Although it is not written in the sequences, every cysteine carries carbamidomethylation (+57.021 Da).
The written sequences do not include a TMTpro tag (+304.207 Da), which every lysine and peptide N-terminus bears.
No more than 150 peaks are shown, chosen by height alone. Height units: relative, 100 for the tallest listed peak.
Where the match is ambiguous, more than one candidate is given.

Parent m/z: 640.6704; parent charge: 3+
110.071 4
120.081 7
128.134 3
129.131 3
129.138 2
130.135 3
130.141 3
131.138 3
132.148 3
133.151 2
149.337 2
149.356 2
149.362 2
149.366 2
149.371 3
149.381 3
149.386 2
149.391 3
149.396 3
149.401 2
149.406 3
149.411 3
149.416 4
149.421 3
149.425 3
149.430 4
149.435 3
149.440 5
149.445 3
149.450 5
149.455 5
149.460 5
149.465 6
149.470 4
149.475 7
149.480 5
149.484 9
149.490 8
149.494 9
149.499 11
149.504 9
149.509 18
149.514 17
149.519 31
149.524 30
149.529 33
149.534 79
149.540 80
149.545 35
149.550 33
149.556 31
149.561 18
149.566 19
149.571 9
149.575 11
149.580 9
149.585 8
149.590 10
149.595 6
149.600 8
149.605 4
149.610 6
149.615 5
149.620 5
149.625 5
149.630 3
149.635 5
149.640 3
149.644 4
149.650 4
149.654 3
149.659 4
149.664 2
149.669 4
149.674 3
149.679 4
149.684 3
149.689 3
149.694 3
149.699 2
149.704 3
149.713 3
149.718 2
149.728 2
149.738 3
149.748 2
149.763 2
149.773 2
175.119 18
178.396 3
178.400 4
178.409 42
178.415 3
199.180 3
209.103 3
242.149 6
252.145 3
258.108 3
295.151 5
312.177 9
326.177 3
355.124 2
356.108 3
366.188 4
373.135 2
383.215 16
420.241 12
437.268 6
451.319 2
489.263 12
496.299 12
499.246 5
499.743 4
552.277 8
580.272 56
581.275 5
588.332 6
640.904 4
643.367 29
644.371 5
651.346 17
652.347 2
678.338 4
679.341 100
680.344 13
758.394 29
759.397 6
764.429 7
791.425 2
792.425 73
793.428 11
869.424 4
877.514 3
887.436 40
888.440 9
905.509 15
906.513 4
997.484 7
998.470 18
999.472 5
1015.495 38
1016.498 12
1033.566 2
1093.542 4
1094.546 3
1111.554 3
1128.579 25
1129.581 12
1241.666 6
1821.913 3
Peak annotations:
- y1+, 175.12
- y2+, 312.18
- y3+, 383.22
- y4+, 496.30
- y5+, 643.37
- y6+, 758.39
- y7+, 887.44
- y8+, 1015.50
- y9+, 1128.58
- y10+, 1241.67
- b1+, 420.24
- b2+, 580.27
- b3+, 679.34
- b4+, 792.43
- b5+, 905.51
- b6+, 1033.57
- y2-NH3+, 295.15
- y3-NH3+, 366.19
- y7-H2O+, 869.42
- y8-H2O+, 997.48
- y8-NH3+, 998.47
- y8-H2O++, 499.25
- y9-NH3+, 1111.55
- a2+, 552.28
- a3+, 651.35
- a4+, 764.43
- a5+, 877.51
- internal AH, 209.10
- internal LQ, 242.15
- internal QE, 258.11
- internal QED-H2O, 355.12
- internal QED, 373.14
- H immonium, 110.07
- F immonium, 120.08
- reporter ion, 128.13
- reporter ion, 129.13
- reporter ion, 129.14
- reporter ion, 130.14
- reporter ion, 130.14
- reporter ion, 131.14
- reporter ion, 132.15
- reporter ion, 133.15
- y8-H2O++ isotope, 499.74
- b2+ isotope, 581.28
- y5+ isotope, 644.37
- a3+ isotope, 652.35
- b3+ isotope, 680.34
- y6+ isotope, 759.40
- b4+ isotope, 793.43
- y7+ isotope, 888.44
- b5+ isotope, 906.51
- y8-NH3+ isotope, 999.47
- y8+ isotope, 1016.50
- y9+ isotope, 1129.58
Suggested sequence: DCVLLQEDFLAHR
ID confidence: confident
Other possibilities: none in contention
Molecular formula: C78[13C]7H135N21[15N]2O25S
Intensity explained: 46%
From protein: Uncharacterized protein KIAA2013 (KIAA2013, Q8IYS2)
Protein's organism: Homo sapiens
Stretches of unproven order: none

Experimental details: Taxonomy: Homo sapiens. The protease used was trypsin. MS instrument: Orbitrap Fusion Lumos | fragmentation: HCD.